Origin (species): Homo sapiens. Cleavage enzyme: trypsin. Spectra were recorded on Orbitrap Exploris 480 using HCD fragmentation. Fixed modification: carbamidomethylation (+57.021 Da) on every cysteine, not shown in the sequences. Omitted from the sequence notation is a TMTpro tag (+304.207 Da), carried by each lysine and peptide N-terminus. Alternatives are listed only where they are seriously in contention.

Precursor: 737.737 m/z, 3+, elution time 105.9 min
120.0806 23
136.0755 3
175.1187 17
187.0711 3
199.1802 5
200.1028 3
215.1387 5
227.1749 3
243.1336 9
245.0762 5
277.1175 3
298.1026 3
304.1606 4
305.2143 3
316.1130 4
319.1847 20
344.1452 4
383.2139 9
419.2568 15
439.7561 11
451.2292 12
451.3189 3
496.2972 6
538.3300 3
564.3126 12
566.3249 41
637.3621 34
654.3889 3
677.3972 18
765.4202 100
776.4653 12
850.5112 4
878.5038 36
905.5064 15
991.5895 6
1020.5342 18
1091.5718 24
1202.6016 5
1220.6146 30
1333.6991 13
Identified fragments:
mz,ion
175.12,y1
304.16,y2
451.23,y3
564.31,y4
677.40,y5
776.47,y6
905.51,y7
1020.53,y8
1091.57,y9
1220.61,y10
1333.70,y11
419.26,b1
566.32,b2
637.36,b3
765.42,b4
878.50,b5
991.59,b6
1202.60,y10-18
538.33,a2
850.51,a5
187.07,int. AD
199.18,int. II-28
200.10,int. AQ
215.14,int. IE-28
227.17,int. II
243.13,int. IE
245.08,int. DE
277.12,int. FE
298.10,int. EAD-18
316.11,int. EAD
344.15,int. DEV
120.08,immonium F
305.21,whole tag
First choice: NFAQIIEADEVLLFER
P(correct): 99%
Close rivals: none
Modified residues: only the fixed ones; Chemical formula: C95[13C]7H160N22[15N]2O30; Calculated monoisotopic mass: 2210.1908 Da; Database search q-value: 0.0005; Protein: Ras-related GTP-binding protein A (RRAGA, Q7L523); Residues the ladder does not order: none